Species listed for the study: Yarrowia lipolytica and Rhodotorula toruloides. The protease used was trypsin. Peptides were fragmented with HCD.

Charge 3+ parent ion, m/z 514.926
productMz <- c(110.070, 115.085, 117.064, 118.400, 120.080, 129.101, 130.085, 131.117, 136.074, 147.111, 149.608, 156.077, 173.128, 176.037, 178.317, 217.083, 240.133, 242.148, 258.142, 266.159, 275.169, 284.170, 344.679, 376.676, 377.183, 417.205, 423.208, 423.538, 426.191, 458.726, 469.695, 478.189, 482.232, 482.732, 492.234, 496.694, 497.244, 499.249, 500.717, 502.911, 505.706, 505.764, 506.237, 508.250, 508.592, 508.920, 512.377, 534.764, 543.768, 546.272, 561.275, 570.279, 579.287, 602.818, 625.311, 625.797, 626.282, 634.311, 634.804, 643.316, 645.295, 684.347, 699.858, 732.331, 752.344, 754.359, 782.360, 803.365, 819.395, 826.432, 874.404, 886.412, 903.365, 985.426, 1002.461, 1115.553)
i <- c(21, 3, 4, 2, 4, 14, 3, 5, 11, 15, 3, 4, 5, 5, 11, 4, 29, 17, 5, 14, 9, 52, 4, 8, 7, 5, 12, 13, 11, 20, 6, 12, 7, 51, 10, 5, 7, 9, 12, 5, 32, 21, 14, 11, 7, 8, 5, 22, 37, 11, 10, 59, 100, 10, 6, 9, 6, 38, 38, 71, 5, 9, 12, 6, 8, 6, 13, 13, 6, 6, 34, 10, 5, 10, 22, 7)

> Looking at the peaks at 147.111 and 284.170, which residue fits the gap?
They sit 137.059 apart, and that matches histidine (H) (residue mass 137.059).

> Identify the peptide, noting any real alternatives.
1) GSLQAASRPEFDHK (prob. 99%)

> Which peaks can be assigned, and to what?
147.111 y1 | 284.170 y2 | 546.272 y4 | 508.250 y8²⁺ | 543.768 y9²⁺ | 579.287 y10²⁺ | 643.316 y11²⁺ | 699.858 y12²⁺ | 258.142 b3 | 499.249 b10²⁺ | 129.101 y1-H2O | 130.085 y1-NH3 | 266.159 y2-H2O | 754.359 y6-H2O | 534.764 y9-H2O²⁺ | 570.279 y10-H2O²⁺ | 634.311 y11-H2O²⁺ | 634.804 y11-NH3²⁺ | 240.133 b3-H2O | 117.064 a2 | 508.920 parent-H2O³⁺ | 242.148 internal-LQ | 110.070 imm(H) | 120.080 imm(F)

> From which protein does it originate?
DNA mismatch repair protein MSH2 (Rt10032_c12g4915, A0A511KKJ2, Rhodotorula toruloides), residues 276 to 289 (shared; other genes: 2).

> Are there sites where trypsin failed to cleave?
Missed sites: 0.

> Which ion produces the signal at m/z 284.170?
You are looking at y2 at m/z 284.170, which corresponds to the last 2 residues (HK), charge 1+.